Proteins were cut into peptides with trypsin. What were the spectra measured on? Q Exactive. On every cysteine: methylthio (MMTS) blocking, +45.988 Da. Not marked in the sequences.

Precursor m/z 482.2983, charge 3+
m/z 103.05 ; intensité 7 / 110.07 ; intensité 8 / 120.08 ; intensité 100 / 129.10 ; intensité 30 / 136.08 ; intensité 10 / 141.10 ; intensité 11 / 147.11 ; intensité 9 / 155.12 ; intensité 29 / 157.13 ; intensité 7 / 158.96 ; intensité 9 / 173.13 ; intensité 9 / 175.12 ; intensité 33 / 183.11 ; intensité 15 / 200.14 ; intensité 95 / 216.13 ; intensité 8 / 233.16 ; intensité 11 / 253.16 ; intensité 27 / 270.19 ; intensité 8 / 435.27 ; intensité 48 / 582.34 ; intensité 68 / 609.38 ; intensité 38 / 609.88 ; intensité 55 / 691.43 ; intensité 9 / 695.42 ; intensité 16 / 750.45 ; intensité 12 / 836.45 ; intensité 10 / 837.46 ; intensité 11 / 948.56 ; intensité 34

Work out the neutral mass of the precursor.
(m/z − 1.00728) × 3 = 1443.873 Da.

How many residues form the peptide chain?
A total of 12 residues.

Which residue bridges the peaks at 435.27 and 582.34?
Observed difference: 147.07. Matching residue: phenylalanine (F). Residue mass: 147.07.

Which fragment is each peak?
ion	m/z
y1	175.12
y3	435.27
y4	582.34
y5	695.42
y8	948.56
y10²⁺	609.38
b7	750.45
y2-H2O	270.19
a2	200.14
imm(F)	120.08
y10²⁺ iso1	609.88

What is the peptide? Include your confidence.
NIIRPGVLFFIR, 99%

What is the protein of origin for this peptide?
ERAD-associated E3 ubiquitin-protein ligase DOA10 (SSM4, P40318), residues 699 to 710.

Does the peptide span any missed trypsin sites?
Missed sites: 0.

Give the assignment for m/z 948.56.
The peak at m/z 948.56 belongs to y8, i.e. the last 8 residues (PGVLFFIR), charge 1+.

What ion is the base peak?
m/z 120.08, ion imm(F), the immonium ion of phenylalanine.